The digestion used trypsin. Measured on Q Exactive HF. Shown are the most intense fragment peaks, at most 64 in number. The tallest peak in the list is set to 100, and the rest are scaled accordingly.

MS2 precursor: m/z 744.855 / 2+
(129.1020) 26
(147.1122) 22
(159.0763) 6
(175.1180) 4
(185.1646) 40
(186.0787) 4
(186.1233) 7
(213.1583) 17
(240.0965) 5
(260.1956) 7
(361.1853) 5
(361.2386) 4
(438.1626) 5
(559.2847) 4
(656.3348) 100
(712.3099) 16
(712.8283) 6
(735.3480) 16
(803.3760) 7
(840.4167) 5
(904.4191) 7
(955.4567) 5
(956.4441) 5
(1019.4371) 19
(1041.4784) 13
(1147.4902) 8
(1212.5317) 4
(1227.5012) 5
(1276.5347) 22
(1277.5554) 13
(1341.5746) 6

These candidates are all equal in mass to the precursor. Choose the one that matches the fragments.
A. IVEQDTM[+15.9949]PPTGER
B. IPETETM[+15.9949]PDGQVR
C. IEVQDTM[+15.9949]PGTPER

A
In terms of matched b and y ions, the counts are 10 for A, 1 for B and 7 for C.

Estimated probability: 0.99
Peak identities: int. TG at 159.0763 | y1 at 175.1180 | a2 at 185.1646 | b2 at 213.1583 | y3 at 361.1853 | y5 at 559.2847 | y6 at 656.3348 | y7 at 803.3760 | y8-CH4SO at 840.4167 | y8 at 904.4191 | y9 at 1019.4371 | y10 at 1147.4902 | y11 at 1276.5347